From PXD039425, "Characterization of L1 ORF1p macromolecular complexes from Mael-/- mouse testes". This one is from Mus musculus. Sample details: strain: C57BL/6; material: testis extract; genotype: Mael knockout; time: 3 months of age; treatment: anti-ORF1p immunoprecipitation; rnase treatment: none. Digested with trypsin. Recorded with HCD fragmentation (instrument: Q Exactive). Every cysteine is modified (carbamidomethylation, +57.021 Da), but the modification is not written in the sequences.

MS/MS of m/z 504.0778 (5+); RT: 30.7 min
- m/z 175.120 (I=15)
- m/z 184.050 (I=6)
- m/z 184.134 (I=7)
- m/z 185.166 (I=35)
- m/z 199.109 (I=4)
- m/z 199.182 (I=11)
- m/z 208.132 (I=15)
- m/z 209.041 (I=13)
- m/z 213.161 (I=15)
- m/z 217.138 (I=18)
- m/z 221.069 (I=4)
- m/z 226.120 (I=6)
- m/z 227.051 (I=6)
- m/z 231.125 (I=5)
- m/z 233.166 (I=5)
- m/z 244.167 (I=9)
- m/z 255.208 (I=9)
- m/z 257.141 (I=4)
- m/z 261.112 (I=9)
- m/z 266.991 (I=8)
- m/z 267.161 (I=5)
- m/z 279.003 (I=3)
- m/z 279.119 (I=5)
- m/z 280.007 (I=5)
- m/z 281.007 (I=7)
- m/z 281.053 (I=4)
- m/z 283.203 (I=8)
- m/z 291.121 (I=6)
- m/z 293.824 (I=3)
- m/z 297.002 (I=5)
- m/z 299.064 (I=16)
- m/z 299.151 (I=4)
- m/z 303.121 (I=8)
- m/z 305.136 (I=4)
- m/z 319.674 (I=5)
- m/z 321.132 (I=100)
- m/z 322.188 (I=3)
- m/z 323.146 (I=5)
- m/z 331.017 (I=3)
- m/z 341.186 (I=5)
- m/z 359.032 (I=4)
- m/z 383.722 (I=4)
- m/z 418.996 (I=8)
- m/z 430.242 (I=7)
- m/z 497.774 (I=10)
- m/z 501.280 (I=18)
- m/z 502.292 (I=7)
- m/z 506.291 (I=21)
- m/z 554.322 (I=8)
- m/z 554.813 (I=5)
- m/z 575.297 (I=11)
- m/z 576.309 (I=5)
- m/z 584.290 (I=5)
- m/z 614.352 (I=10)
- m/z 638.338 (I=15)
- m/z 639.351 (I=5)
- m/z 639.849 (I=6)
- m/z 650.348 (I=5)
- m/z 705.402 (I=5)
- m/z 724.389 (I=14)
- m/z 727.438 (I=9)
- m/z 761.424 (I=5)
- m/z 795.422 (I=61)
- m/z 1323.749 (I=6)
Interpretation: IAHFDLKPENIMLLDKHAASPR
Certainty: fairly confident, 90%
Modifications: none | Chemical formula: C113H182N32O31S | Precursor mass error: +6.2 ppm | Intensity explained: 17% | Backbone bonds with an ion: 10 of 21 | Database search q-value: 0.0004 | Protein's organism: Mus musculus | Measured neutral mass: 2515.353 Da
Peak annotations: 175.12 y1+ +R, 430.24 y4+ +ASP, 501.28 y5+ +A, 638.34 y6+ +H, 319.67 y6++, 383.72 y7++ +K, 497.77 y9++ +LD, 554.32 y10++ +L, 322.19 b3+ +IAH, 584.29 b5+ +FD, 639.85 b11++, 724.39 y13-H2O++